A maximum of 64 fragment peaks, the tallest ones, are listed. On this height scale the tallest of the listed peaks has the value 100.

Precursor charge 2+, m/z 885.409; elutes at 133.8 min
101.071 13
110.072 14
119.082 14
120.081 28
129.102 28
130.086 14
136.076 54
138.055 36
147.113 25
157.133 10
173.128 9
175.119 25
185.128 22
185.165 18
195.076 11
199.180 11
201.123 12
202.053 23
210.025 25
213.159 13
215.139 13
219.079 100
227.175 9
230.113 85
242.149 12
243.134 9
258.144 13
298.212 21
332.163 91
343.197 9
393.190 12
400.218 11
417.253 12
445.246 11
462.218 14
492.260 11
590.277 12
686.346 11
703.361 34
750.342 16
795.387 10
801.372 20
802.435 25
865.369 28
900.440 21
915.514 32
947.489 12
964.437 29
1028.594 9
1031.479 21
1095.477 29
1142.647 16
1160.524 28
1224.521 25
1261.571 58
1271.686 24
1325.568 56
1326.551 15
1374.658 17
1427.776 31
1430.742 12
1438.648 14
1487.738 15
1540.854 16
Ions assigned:
ion	m/z
b2	219.08
b3	332.16
y11-CH4SO	1261.57
y11	1325.57
y9	1095.48
y8	964.44
y7	865.37
y10-CH4SO	1160.52
y1	175.12
y10	1224.52
y9-CH4SO	1031.48
y8-CH4SO	900.44
y7-CH4SO	801.37
y12-CH4SO	1374.66
y6	750.34
y13-CH4SO	1487.74
y12	1438.65
y3	393.19
a4	417.25
y6-CH4SO	686.35
y4	492.26
b4	445.25
Peptide: AM(ox)LLTEMVDEEVAM(ox)R
Confidence: 99%
Bond coverage: 11 of 14
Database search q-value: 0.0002
Order not shown by the fragments: A1-M2, A13-M14

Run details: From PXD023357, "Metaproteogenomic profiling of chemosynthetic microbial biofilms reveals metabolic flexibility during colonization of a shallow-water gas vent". Sample conditions: organism: microbial mat metagenome (Epsilon- and Gammaproteobacteria); material: filamentous microbial biofilm; setting: shallow-water marine gas vent, about 3 m depth; extract: total protein, Laemmli buffer and urea, in-gel trypsin digest; method: label-free nanoLC-MS/MS, C18, Q Exactive HF, data-dependent acquisition. Proteolysis was carried out with trypsin.